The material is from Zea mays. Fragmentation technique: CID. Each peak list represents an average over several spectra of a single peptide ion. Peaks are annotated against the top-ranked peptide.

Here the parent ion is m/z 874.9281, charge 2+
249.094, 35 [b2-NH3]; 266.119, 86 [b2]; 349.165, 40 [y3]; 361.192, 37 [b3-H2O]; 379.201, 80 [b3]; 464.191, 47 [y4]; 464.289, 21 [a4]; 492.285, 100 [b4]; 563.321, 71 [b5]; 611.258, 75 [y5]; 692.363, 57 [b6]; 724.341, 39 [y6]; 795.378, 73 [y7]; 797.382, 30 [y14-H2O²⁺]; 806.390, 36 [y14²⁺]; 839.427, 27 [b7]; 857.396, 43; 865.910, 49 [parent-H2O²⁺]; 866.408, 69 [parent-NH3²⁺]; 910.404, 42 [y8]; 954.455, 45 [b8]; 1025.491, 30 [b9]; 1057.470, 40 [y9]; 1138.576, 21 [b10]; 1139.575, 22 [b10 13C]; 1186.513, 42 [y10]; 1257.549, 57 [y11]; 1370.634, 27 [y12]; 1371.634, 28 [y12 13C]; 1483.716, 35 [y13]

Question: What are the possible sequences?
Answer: HQLLAEFDALFDSDK
Confidence: 99%

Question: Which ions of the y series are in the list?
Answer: y3, y4, y5, y6, y7, y8, y9, y10, y11, y12, y13 and y14.

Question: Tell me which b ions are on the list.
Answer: b2, b3, b4, b5, b6, b7, b8, b9 and b10.